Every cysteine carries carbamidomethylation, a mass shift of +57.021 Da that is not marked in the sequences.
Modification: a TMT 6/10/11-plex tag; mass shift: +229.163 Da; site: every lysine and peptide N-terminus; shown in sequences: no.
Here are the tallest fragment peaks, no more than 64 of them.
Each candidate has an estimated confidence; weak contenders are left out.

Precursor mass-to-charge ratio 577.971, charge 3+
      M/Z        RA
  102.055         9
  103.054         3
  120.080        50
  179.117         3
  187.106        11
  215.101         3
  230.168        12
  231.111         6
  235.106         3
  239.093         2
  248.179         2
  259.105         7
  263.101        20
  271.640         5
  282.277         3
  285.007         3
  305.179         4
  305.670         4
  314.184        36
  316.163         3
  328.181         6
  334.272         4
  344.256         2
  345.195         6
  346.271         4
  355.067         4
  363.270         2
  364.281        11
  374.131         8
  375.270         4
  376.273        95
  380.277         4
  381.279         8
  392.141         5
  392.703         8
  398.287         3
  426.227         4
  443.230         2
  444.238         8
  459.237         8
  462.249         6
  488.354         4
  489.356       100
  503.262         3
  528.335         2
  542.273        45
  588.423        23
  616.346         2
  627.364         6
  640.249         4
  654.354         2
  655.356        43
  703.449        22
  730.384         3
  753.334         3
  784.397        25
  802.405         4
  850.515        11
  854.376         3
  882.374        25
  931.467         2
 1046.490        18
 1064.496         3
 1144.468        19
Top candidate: DNT(+79.97)IEFDVLK, 99%
Modified residues: phosphorylation on T3
Molecular formula: C69[13C]8H125N14[15N]2O26P
Matched intensity: 75%
Bond coverage: 9 of 9
Protein match: UPF0297 protein CA_C1679 (CA_C1679, Q97IG2)
Measured neutral mass: 1730.891 Da
Stretches of unproven order: none
Explained peaks: immonium E 102.055, immonium F 120.080, int(DV-CO) 187.106, int(DV) 215.101, intact tag 230.168, int(FD-CO) 235.106, int(FD) 263.101, b1 345.195, int(EFD-H2O) 374.131, y1 376.273, int(EFD) 392.141, b2 459.237, y2 489.356, b3-H3PO4 542.273, y3 588.423, b3 640.249, b4-H3PO4 655.356, y4 703.449, b4 753.334, b5-H3PO4 784.397, y5 850.515, a5 854.376, b5 882.374, b6-H3PO4 931.467, b7-H3PO4 1046.490, b7 1144.468

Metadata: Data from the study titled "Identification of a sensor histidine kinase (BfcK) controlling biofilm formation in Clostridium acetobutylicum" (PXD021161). The biological material was derived from Clostridium acetobutylicum. Conditions of this sample: medium: P2 fermentation medium. Digestion: trypsin. Fragmentation: HCD; instrument: Q Exactive.